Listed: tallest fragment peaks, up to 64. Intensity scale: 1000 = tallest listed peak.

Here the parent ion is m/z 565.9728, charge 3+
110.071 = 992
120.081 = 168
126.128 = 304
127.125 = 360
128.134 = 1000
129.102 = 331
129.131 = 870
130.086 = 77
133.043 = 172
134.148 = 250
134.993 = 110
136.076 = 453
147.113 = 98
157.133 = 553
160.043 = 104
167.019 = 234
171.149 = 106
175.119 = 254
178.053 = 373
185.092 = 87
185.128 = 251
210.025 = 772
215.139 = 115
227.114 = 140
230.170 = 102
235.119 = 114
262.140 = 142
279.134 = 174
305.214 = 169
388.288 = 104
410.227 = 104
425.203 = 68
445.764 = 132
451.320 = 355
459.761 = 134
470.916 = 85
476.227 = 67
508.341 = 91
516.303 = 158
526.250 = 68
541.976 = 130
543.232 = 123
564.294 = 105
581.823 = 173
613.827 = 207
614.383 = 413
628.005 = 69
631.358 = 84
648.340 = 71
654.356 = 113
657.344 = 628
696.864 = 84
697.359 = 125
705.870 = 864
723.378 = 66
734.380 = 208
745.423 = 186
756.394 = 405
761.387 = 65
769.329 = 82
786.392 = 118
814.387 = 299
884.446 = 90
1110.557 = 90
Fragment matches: 175.12 (y1), 884.45 (y8), 564.29 (y10(2+)), 613.83 (y11(2+)), 657.34 (y12(2+)), 705.87 (y13(2+)), 470.92 (y13(3+)), 756.39 (y14(2+)), 185.13 (b2), 1110.56 (y10-NH3), 648.34 (y12-H2O(2+)), 696.86 (y13-H2O(2+)), 697.36 (y13-NH3(2+)), 157.13 (a2), 120.08 (imm(F))
Top hit: AITPSVSRTSFTSVSR - 0.90
Modified residues: none
Error: +0.8 ppm
Share of listed intensity explained: 26%
Bond coverage: 7 of 15
Neutral mass: 1694.897 Da
Termini: one end was not made by the enzyme
Order taken from the database: A1-I2, S7-R8, T9-S15

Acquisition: The study covers Acyrthosiphon pisum and Mus musculus. Sample details: material: tissue membrane protein fraction (pooled TMT mix of six tissues); tmt channels: kidney, heart, brain, liver, brown adipose tissue, white adipose tissue (2 replicates each), tissue mixture; extract: SDC-ACE enriched de-palmitoylated peptides; method: TMTpro labelling, high pH RP fractionation, Orbitrap Exploris 480, HCD; fraction: high pH fraction 01. Digest: trypsin. Fragmentation by HCD.